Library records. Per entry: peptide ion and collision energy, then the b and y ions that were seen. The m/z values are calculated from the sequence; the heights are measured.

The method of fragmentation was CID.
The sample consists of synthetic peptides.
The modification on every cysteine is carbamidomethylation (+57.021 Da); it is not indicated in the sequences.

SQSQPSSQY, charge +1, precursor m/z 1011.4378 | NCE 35
397.17 ... 1 y3
431.19 ... 1 b4
528.24 ... 1 b5
581.26 ... 100 y5
615.27 ... 5 b6
702.31 ... 7 b7
709.32 ... 5 y6
796.35 ... 9 y7
830.36 ... 19 b8

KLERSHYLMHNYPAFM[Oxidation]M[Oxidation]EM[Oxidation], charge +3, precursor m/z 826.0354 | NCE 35
295.10 ... 5 y2
442.13 ... 7 y3
457.75 ... 4 b7++
514.29 ... 9 b8++
527.33 ... 2 b4
579.81 ... 8 b9++
589.17 ... 10 y4
614.36 ... 4 b5
648.34 ... 13 b10++
659.75 ... 5 y10++
705.36 ... 18 b11++
725.27 ... 4 y11++
736.24 ... 17 y5
751.42 ... 24 b6
781.81 ... 8 y12++
786.89 ... 100 b12++
807.27 ... 20 y6
835.42 ... 1 b13++
863.34 ... 4 y13++
870.94 ... 47 b14++
904.32 ... 34 y7
914.48 ... 2 b7
931.87 ... 1 y14++
944.47 ... 52 b15++
975.39 ... 2 y15++
1017.99 ... 42 b16++
1027.57 ... 5 b8
1053.44 ... 4 y16++
1067.39 ... 3 y8
1091.51 ... 26 b17++
1117.96 ... 4 y17++
1156.03 ... 59 b18++
1158.61 ... 3 b9
1174.50 ... 4 y18++
1181.43 ... 3 y9
1318.49 ... 4 y10
1449.53 ... 3 y11

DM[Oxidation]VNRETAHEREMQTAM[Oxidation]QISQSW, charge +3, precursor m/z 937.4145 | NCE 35
292.13 ... 6 y2
420.19 ... 1 y3
507.22 ... 6 y4
535.74 ... 1 b9++
620.30 ... 3 y5
678.31 ... 1 b11++
742.83 ... 6 b12++
748.36 ... 3 y6
761.32 ... 2 b6
806.37 ... 2 y13++
808.35 ... 12 b13++
862.37 ... 4 b7
870.89 ... 5 y14++
872.38 ... 26 b14++
895.40 ... 8 y7
922.90 ... 9 b15++
958.42 ... 20 b16++
966.43 ... 3 y8
974.94 ... 2 y16++
1025.46 ... 1 y17++
1031.94 ... 23 b17++
1067.48 ... 3 y9
1070.47 ... 2 b9
1095.97 ... 28 b18++
1152.51 ... 100 b19++
1196.03 ... 23 b20++
1225.05 ... 1 y20++
1260.06 ... 34 b21++
1303.57 ... 4 b22++

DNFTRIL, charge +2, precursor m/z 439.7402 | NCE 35
132.10 ... 12 y1
230.08 ... 63 b2
245.19 ... 18 y2
317.65 ... 4 b5++
325.21 ... 14 y5++
374.19 ... 13 b6++
377.15 ... 39 b3
382.23 ... 7 y6++
401.29 ... 26 y3
478.19 ... 11 b4
502.33 ... 90 y4
634.29 ... 21 b5
649.40 ... 100 y5
747.38 ... 48 b6

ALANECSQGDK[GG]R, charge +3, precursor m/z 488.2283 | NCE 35
185.13 ... 6 b2
209.13 ... 2 y2++
256.17 ... 1 b3
402.70 ... 1 y6++
417.26 ... 4 y2
547.24 ... 4 y8++
589.31 ... 3 y4
604.26 ... 10 y9++
639.78 ... 100 y10++
696.32 ... 2 y11++
1046.42 ... 1 b10

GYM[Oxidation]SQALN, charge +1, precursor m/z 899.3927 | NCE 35
368.13 ... 3 b3
532.27 ... 4 y5
583.22 ... 7 b5
654.26 ... 29 b6
679.31 ... 3 y6
767.34 ... 100 b7
842.37 ... 4 y7

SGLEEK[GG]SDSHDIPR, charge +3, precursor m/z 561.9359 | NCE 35
258.14 ... 8 b3
272.17 ... 10 y2
319.17 ... 8 y5++
362.69 ... 41 y6++
385.26 ... 15 y3
387.19 ... 6 b4
420.20 ... 4 y7++
463.72 ... 25 y8++
500.28 ... 15 y4
516.23 ... 4 b5
524.23 ... 31 b9++
584.79 ... 39 y9++
592.76 ... 3 b10++
637.34 ... 3 y5
649.31 ... 40 y10++
650.28 ... 24 b11++
706.82 ... 2 b12++
713.83 ... 100 y11++
724.37 ... 3 y6
758.37 ... 5 b6
770.37 ... 11 y12++
798.88 ... 6 y13++
839.40 ... 2 y7
845.40 ... 1 b7
926.43 ... 3 y8
960.43 ... 9 b8

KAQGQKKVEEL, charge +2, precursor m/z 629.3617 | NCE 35
200.14 ... 2 b2
261.14 ... 3 y2
328.20 ... 1 b3
385.22 ... 2 b4
434.77 ... 5 b8++
465.77 ... 3 y8++
489.26 ... 3 y4
499.29 ... 51 b9++
513.28 ... 3 b5
529.80 ... 10 y9++
563.81 ... 100 b10++
565.31 ... 50 y10++
617.35 ... 12 y5
641.37 ... 11 b6
745.45 ... 7 y6
769.47 ... 15 b7
868.54 ... 20 b8
930.53 ... 9 y8
997.58 ... 12 b9
1129.62 ... 4 y10

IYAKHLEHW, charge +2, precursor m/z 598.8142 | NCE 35
205.10 ... 9 y1
277.15 ... 12 b2
342.16 ... 14 y2
348.19 ... 5 b3
361.17 ... 2 y5++
425.22 ... 5 y6++
460.74 ... 16 y7++
471.20 ... 9 y3
476.29 ... 21 b4
496.77 ... 100 b8++
542.27 ... 21 y8++
584.28 ... 21 y4
721.34 ... 27 y5
726.43 ... 9 b6
849.44 ... 7 y6
855.47 ... 12 b7
920.47 ... 20 y7
992.53 ... 11 b8

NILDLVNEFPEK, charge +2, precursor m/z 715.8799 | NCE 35
228.13 ... 15 b2
276.16 ... 4 y2
341.22 ... 18 b3
373.21 ... 100 y3
456.25 ... 20 b4
520.28 ... 98 y4
569.33 ... 26 b5
602.32 ... 18 y10++
649.32 ... 18 y5
658.86 ... 4 y11++
668.40 ... 43 b6
763.36 ... 80 y6
782.44 ... 8 b7
862.43 ... 56 y7
911.48 ... 57 b8
975.51 ... 24 y8
1058.55 ... 74 b9
1090.54 ... 61 y9
1155.60 ... 2 b10
1203.63 ... 100 y10
1284.65 ... 9 b11

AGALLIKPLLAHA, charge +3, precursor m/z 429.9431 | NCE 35
129.07 ... 13 b2
200.10 ... 13 b3
227.11 ... 8 y2
298.15 ... 10 y3
311.19 ... 50 y6++
313.19 ... 25 b4
334.23 ... 18 b7++
375.24 ... 18 y7++
382.76 ... 2 b8++
411.24 ... 18 y4
439.30 ... 1 b9++
488.32 ... 100 y9++
524.32 ... 6 y5
531.36 ... 3 b11++
539.36 ... 33 b6
544.86 ... 39 y10++
580.38 ... 38 y11++
608.89 ... 67 y12++
621.37 ... 62 y6
667.45 ... 8 b7